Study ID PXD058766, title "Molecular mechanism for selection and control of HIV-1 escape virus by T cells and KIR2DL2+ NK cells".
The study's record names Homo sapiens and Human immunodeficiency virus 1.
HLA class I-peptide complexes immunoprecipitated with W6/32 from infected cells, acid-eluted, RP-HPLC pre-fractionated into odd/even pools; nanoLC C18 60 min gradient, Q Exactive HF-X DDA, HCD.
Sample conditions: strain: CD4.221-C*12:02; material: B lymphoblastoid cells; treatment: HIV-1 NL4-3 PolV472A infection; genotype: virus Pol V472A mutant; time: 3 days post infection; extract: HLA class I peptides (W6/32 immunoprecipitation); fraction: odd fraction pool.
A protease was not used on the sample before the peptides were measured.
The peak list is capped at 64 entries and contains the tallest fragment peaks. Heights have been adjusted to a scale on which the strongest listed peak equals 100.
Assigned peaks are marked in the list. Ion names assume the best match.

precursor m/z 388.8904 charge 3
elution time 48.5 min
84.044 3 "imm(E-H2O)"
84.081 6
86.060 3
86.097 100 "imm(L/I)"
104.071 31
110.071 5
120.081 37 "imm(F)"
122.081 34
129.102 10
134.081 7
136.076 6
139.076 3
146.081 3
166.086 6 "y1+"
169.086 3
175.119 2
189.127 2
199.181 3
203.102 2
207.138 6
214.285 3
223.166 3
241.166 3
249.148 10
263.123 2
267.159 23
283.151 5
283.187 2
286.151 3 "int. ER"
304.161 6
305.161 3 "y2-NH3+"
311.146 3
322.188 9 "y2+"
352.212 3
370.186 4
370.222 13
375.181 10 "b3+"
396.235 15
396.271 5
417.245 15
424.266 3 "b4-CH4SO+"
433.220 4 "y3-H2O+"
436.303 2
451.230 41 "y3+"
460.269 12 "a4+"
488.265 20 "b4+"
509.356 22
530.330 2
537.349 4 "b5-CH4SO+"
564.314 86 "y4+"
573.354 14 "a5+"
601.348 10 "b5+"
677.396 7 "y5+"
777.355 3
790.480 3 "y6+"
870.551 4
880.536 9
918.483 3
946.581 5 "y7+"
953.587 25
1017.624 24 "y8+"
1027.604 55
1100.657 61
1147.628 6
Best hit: M[+15.9949]ARLILERF (prob. 0.99)
Elemental formula: C52H89N15O13S | Theoretical neutral mass: 1163.6485 Da | Intensity explained: 48% | Protein match: CDAN1-interacting nuclease 1 (CDIN1, Q9Y2V0) | Residues: 99-107 | Neutral mass: 1163.649 Da | Stretches of unproven order: none